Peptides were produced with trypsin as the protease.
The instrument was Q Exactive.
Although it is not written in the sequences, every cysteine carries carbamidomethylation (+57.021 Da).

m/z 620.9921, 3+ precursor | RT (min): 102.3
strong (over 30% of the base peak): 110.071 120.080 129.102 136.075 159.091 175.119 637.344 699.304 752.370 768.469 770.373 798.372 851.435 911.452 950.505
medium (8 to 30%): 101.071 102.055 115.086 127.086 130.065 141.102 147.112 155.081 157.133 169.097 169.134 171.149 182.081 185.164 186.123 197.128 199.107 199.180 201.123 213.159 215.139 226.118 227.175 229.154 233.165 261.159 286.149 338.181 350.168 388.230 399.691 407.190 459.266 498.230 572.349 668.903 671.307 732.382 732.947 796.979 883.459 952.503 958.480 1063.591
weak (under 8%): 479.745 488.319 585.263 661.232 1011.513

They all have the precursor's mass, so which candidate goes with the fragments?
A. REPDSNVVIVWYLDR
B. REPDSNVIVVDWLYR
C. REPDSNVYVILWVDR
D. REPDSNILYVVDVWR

B - REPDSNVIVVDWLYR. Count the b and y ions that match: 10 for A, 14 for B, 8 for C and 5 for D.

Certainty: confident, 99%
Peak assignments: y1 at 175.119; y2 at 338.181; y4 at 637.344; y5 at 752.370; y6 at 851.435; y7 at 950.505; y8 at 1063.591; b2 at 286.149; b4 at 498.230; b5 at 585.263; b6 at 699.304; b7 at 798.372; b7 2+ at 399.691; b8 at 911.452; a6 at 671.307; a7 at 770.373; a8 at 883.459; int VI-CO at 185.164; int VI at 213.159; immonium E at 102.055; immonium Y at 136.075; immonium W at 159.091